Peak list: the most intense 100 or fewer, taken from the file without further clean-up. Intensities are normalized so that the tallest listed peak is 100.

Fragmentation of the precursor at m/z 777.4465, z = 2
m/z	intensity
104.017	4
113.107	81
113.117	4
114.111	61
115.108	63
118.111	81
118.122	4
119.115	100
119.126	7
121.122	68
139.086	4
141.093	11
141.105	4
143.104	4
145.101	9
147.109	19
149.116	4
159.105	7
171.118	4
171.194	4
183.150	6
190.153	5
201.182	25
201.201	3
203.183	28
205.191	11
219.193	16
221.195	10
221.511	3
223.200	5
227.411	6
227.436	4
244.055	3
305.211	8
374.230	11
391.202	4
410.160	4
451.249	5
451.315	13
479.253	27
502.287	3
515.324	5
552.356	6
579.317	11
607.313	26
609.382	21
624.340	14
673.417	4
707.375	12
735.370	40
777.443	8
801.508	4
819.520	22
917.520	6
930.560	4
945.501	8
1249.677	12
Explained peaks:
- y1 +K[+304.2054], 451.315
- y2 +T, 552.356
- y3 +G, 609.382
- y5 +PI, 819.520
- b1 +[+304.2054]-C[+71.0371], 479.253
- b2 +Q, 607.313
- b3 +Q, 735.370
- b5 +PI, 945.501
- y5-H2O, 801.508
- y6-NH3, 930.560
- a2, 579.317
- a3, 707.375
- p++, 777.443
- intact tag, 305.211
- reporter, 113.107
- reporter, 113.117
- reporter, 114.111
- reporter, 115.108
- reporter, 118.111
- reporter, 118.122
- reporter, 119.115
- reporter, 121.122
Plausible peptides:
* [+304.2054]-C[+71.0371]QQPIGTK[+304.2054] (prob. 90%)
PTMs: an iTRAQ 8-plex tag on the N-terminus, propionamide on C1 and an iTRAQ 8-plex tag on K8; Molecular formula: C53[13C]14H116N18[15N]2O19S; Monoisotopic mass: 1552.8857 Da; Precursor mass error: -4.6 ppm; Bond coverage: 6 of 7; Measured neutral mass: 1552.878 Da

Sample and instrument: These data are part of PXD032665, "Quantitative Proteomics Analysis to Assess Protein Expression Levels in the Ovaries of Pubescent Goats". Taxonomy: Capra hircus. Experimental condition: strain: Anhui white goat; material: ovary; itraq mix: prepubertal and pubertal ovaries. Digest: trypsin. Which instrument? Q Exactive HF.